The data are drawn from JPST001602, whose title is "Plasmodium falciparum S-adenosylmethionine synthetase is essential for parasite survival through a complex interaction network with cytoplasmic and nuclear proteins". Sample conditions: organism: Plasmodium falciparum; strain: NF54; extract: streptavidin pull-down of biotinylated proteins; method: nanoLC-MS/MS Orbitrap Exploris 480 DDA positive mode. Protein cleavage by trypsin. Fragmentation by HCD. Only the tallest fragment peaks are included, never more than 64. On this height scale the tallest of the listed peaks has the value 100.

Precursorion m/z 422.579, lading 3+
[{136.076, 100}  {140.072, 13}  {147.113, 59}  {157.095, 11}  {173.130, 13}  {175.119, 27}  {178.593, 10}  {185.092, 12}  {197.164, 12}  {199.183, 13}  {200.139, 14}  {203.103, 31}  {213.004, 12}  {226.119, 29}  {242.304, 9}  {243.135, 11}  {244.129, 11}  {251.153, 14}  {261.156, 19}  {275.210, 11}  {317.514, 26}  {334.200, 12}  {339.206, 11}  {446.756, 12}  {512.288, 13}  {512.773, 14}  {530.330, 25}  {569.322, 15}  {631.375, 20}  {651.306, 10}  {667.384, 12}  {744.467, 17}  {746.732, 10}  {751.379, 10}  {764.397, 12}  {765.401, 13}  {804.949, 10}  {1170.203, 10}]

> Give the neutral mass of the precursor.
1264.715 Da = 3 × (m/z − 1.00728).

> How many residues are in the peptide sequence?
Its length is 11 residues.

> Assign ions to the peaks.
147.113: y1 +K, 261.156: y2 +N, 530.330: y5 +GVI, 667.384: y6 +H, 334.200: y6++, 512.773: y9++ +DEL, 569.322: y10++ +L, 446.756: b8++, 244.129: y2-NH3, 339.206: b3-H2O

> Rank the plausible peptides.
{"KLDELHGVINK": 0.99}

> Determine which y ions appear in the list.
y1, y2, y5, y6, y9 and y10.

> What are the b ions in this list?
b8.

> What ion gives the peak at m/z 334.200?
Ion: y6++. m/z: 334.200. Corresponds to the last 6 residues (HGVINK), charge 2+.

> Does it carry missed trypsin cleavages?
Missed cleavage count: 1; located after K1.